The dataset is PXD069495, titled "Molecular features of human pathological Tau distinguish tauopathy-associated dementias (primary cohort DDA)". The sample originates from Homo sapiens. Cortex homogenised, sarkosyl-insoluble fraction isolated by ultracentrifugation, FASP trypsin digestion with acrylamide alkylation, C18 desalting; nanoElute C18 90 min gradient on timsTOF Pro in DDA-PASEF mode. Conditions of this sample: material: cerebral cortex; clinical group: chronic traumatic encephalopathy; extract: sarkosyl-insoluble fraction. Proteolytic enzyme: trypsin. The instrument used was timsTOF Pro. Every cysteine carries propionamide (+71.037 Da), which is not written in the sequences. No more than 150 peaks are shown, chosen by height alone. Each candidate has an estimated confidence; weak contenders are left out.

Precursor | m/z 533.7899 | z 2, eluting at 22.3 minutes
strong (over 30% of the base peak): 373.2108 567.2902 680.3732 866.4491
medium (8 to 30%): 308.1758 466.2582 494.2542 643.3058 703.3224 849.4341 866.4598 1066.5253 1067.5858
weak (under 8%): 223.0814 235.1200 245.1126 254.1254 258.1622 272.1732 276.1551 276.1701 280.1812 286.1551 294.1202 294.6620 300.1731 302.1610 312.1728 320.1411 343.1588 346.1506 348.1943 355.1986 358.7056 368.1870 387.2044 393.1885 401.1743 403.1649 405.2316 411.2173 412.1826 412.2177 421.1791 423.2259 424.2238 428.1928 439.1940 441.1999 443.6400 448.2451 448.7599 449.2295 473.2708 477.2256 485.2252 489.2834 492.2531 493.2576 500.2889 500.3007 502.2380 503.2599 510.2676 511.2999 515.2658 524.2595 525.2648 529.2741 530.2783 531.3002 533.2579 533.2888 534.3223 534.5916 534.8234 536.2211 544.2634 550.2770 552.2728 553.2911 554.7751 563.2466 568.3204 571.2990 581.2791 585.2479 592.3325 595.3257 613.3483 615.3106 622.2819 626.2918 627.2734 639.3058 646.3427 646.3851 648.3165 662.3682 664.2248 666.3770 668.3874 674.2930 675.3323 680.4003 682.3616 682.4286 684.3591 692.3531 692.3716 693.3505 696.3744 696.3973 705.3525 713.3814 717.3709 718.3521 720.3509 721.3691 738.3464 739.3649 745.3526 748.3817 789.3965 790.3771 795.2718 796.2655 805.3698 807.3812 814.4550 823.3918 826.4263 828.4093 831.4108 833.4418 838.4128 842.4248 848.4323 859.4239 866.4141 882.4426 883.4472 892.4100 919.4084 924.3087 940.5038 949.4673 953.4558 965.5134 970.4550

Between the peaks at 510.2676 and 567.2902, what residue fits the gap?
The interval measures 57.0226 and matches glycine (G), residue mass 57.0215.

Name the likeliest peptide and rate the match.
TVWLGHPEK
Match confidence: near certain

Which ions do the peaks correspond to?
235.1200: HP internal; 258.1622: VW-CO internal; 276.1551: y2; 286.1551: VW internal; 300.1731: WL internal; 355.1986: y3-H2O; 373.2108: y3; 387.2044: b3; 492.2531: y4-H2O; 493.2576: y4-H2O isotope; 494.2542: WLGH internal; 500.2889: b4; 510.2676: y4; 525.2648: precursor-NH3²⁺; 567.2902: y5; 662.3682: y6-H2O; 680.3732: y6; 848.4323: y7-H2O; 849.4341: y7-NH3; 866.4491: y7; 965.5134: y8

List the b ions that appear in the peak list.
b3 and b4.

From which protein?
Probable phospholipid-transporting ATPase IIA (ATP9A, O75110), residues 40 to 48.